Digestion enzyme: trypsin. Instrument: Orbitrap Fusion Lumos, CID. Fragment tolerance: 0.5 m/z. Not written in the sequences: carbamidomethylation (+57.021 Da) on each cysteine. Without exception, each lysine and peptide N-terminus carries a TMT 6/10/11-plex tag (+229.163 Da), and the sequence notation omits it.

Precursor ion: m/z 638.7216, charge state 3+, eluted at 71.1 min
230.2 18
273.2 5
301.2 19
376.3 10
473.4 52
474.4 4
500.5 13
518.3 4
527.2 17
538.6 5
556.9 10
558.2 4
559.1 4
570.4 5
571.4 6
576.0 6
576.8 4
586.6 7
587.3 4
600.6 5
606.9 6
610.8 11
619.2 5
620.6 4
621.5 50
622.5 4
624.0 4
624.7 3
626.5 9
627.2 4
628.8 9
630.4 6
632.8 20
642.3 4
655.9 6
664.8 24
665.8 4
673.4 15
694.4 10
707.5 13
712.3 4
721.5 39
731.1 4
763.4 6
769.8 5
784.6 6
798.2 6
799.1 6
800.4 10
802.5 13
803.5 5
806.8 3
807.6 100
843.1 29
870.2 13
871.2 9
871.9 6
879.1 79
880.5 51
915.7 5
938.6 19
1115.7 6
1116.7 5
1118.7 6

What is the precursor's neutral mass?
Take the m/z, subtract 1.00728, multiply what remains by 3, and you get 1913.143 Da.

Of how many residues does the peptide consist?
It contains 11 residues.

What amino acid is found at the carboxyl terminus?
K, lysine.

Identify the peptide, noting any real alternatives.
APEDKIESLPK
Estimated probability: 99%

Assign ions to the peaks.
376.3  y1 +K
473.4  y2 +P
586.6  y3 +L
673.4  y4 +S
802.5  y5 +E
915.7  y6 +I
694.4  y8++ +DK
807.6  y10++ +PE
301.2  b1 +A
527.2  b3 +PE
642.3  b4 +D
500.5  b5++ +K
556.9  b6++ +I
621.5  b7++ +E
664.8  b8++ +S
721.5  b9++ +L
273.2  a1
632.8  p-H2O+++
474.4  y2 M+1
803.5  y5 M+1

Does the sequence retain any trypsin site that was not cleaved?
1 altogether: after K5.